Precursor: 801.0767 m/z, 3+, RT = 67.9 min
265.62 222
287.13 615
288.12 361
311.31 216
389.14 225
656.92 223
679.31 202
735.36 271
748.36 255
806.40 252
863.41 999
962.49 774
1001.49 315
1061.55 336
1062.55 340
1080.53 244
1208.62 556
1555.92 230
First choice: TGQLQQYNFIFVVGASEKESR
Match confidence: 90%
Formula: C107H165N29O34
Theoretical neutral mass: 2400.2074 Da
Error: +0.4 ppm
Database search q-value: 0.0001
From protein: Probable threonine--tRNA ligase, cytoplasmic (ASPBRDRAFT_171794, A0A1L9USN9)
Residues: 658-678
Species: Aspergillus brasiliensis
Order not fixed by the main ion series: T1-Q3, Q5-F9, S16-R21
Assignments:
287.13  b3
288.12  int ASE
735.36  y6
806.40  y7
863.41  y8
962.49  y9
1001.49  y17^2
1061.55  y10
1062.55  y10 isotope
1080.53  b9
1208.62  y11

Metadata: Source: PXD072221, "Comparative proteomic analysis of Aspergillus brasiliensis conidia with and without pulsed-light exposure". Origin (species): Aspergillus brasiliensis CBS 101740. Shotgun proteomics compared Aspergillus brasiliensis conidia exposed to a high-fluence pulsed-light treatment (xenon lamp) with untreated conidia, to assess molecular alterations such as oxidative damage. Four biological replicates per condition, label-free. Proteins were proteolysed with trypsin. Instrument: Q Exactive HF.